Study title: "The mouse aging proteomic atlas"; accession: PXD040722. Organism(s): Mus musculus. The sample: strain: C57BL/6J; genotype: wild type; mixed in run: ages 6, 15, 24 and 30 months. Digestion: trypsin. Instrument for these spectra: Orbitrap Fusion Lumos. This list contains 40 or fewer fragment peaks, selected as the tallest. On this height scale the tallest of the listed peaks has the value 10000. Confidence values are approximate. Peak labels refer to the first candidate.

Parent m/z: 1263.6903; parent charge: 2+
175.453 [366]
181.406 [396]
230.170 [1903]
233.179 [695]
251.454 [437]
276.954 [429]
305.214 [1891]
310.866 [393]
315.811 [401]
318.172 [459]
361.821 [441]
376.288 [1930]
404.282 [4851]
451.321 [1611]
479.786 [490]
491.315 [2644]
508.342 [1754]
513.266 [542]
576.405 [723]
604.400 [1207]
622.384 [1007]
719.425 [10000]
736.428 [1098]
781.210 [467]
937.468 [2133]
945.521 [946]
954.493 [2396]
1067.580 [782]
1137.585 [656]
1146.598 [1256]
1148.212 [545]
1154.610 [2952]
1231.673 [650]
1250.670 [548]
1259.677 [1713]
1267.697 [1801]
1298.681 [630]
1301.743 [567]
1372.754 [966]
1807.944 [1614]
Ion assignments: whole tag 305.214, a1 376.288, b1 404.282, y1 451.321, b2 491.315, y2 508.342, a3 576.405, b3 604.400, y3 622.384, b4 719.425, y4 736.428, y5-NH3 937.468, b6 945.521, y5 954.493, y6 1067.580, y7-NH3 1137.585, b8 1146.598, y7 1154.610, y8-NH3 1250.670, b9 1259.677, y8 1267.697, b10 1372.754, y13 1807.944
Proposed peptide: [TMTpro]-VSIDPESNIISIW[Dioxidation]NNGK[TMTpro]
How sure: 0.90
Formula: C99[13C]14H182N24[15N]4O36 | Share of listed intensity explained: 83% | Taxon: Mus musculus | Measured neutral mass: 2525.366 Da | Stretches of unproven order: P5-E6, S7-N8